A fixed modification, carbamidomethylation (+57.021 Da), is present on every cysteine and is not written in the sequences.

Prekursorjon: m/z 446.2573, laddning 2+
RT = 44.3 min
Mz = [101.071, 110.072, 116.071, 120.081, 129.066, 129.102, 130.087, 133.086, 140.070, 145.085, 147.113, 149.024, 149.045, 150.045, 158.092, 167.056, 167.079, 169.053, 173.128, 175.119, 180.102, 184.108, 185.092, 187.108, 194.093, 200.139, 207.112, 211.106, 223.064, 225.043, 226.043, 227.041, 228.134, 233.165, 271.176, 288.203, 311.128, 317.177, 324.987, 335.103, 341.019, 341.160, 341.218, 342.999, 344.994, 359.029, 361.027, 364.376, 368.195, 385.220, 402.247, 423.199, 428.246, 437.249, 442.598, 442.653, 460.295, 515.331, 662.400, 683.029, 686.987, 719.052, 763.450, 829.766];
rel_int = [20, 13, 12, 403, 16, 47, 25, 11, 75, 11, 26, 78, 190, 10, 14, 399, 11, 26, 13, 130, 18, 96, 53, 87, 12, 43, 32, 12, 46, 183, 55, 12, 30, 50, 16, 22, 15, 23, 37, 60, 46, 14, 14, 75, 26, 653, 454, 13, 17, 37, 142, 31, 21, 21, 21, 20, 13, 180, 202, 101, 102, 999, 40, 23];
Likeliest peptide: QTFLNIR
Match probability: 0.99
Other candidates: none in contention
Modifications: none | Monoisotopic mass: 890.4974 Da | Error: +3.0 ppm | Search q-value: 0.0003 | From protein: Membrane transport protein MMPL domain-containing protein (HMPREF9195_00721, A0AA87TFE7) | Neutral mass: 890.500 Da | Order not shown by the fragments: none
Annotated peaks:
101.07 a1
120.08 immonium F
158.09 y1-NH3
175.12 y1
271.18 y2-NH3
288.20 y2
341.22 LNI internal
385.22 y3-NH3
402.25 y3
437.25 parent-H2O^2+
515.33 y4
662.40 y5
763.45 y6

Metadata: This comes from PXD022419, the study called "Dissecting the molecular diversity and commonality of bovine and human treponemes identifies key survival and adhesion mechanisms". Conditions of this sample: material: cell pellet. Protein digestion was performed with trypsin. Instrument of acquisition: Q Exactive.